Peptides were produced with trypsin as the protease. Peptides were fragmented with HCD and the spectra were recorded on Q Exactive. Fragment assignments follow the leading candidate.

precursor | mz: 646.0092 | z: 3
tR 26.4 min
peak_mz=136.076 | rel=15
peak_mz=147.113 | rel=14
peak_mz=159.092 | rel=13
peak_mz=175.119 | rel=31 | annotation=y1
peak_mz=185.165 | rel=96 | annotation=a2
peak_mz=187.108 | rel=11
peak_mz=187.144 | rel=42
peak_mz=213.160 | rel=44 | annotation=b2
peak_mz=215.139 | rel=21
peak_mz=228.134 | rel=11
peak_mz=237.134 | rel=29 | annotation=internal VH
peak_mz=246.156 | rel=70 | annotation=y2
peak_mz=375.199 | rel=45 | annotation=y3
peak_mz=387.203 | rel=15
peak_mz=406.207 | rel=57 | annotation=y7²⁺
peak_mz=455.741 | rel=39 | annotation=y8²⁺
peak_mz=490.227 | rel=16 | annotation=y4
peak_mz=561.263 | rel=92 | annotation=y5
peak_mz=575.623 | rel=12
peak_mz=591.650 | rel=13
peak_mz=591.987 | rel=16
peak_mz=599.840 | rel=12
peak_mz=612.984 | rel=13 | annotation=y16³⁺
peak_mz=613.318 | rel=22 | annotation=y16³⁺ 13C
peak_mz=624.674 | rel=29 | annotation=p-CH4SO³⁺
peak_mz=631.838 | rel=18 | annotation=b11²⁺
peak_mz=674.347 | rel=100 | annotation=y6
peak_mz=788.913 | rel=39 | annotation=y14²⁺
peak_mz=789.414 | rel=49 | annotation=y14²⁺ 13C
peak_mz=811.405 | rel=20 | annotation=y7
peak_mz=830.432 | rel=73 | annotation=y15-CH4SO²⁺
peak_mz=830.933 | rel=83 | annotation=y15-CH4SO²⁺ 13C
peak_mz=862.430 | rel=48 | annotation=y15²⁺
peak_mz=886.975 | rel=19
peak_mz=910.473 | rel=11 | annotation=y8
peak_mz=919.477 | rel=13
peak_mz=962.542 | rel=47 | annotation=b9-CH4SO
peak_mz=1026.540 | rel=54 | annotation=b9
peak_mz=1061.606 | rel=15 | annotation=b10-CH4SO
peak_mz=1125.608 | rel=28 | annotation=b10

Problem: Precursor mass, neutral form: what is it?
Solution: 1935.006 Da, the result of (m/z minus 1.00728) times 3.

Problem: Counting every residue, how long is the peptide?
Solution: Its length is 17 residues.

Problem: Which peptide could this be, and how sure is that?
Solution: VLM(+15.99)GIRPQDVHLADEAR
ID confidence: almost certain